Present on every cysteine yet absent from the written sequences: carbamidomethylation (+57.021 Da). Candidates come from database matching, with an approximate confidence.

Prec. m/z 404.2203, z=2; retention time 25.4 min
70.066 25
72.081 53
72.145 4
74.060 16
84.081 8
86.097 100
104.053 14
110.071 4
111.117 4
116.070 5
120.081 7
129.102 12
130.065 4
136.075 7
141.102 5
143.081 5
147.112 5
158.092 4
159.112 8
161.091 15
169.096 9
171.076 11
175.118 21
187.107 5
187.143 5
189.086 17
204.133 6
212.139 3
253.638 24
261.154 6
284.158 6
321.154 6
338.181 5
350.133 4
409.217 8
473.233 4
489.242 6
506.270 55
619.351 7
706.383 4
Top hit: TSLPAYR
Assignment confidence: 0.99
Modifications: none; Molecular formula: C36H58N10O11; Calculated mass: 806.4287 Da; Error: -3.2 ppm; Bonds covered: 6 of 6; Source protein: Putative Response regulator with HD domain (NITMOv2_1447, A0A0K2GAG8); Location: 237-243; Taxon: Nitrospira moscoviensis; Order not shown by the fragments: none
Peak labels:
70.066: imm. P
74.060: a1
86.097: imm. L/I
136.075: imm. Y
141.102: internal-PA-CO
158.092: y1-NH3
161.091: a2
169.096: internal-PA
171.076: b2-H2O
175.118: y1
189.086: b2
253.638: y4++
284.158: b3-H2O
321.154: y2-NH3
338.181: y2
409.217: y3
489.242: y4-NH3
506.270: y4
619.351: y5
706.383: y6

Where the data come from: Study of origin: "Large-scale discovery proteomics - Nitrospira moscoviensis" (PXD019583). Organism of origin: Nitrospira moscoviensis. Conditions of this sample: run type: fraction series; strain: M-1; genome: NZ_CP011801.1; material: cells; medium: NOB mineral salts medium with nitrite; setting: membrane bioreactor, steady state; extract: soluble protein fraction, high pH reversed-phase fractionated; fraction: high pH fraction 3. Digestion enzyme: trypsin. Instrument for these spectra: Q Exactive.